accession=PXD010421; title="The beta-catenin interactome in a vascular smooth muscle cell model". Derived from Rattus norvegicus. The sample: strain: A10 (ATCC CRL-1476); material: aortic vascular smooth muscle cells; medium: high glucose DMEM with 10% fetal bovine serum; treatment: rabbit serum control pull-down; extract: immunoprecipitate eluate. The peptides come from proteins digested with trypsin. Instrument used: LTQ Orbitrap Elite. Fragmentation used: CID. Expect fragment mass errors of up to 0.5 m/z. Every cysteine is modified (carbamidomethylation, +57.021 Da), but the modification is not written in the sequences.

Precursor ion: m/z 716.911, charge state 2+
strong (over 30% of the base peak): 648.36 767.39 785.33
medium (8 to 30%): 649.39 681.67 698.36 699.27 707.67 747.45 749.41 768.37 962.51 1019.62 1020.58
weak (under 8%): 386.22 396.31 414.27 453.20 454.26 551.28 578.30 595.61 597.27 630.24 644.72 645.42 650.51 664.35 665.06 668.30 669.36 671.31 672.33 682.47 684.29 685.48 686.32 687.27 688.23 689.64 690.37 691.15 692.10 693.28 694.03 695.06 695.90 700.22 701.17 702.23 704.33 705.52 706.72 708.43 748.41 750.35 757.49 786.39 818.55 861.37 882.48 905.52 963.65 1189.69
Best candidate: GSVGIGGSAVPPPPIK
Confidence: 99%
Mods: none
Elemental formula: C65H109N17O19
Theoretical neutral mass: 1431.8086 Da
Intensity explained: 65%
Bond coverage: 8 of 15
From protein: YTH domain-containing family protein (Ythdf3, A6IH99)
Residues whose order the peaks leave open: G1-V3, G4-I5, P12-K16
Matched peaks:
648.36  y_6
767.39  b_10-H2O
785.33  b_10
1019.62  y_11
649.39  y_6 isotope
707.67  precursor-H2O^2
768.37  b_10-H2O isotope
1020.58  y_11 isotope
962.51  y_10
747.45  y_7
786.39  b_10 isotope
668.30  b_9-H2O
748.41  y_7 isotope
905.52  y_9
551.28  y_5
686.32  b_9
818.55  y_8
414.27  b_5
963.65  y_10 isotope
386.22  a_5
597.27  b_8-H2O
669.36  b_9-H2O isotope
1189.69  y_13
882.48  b_11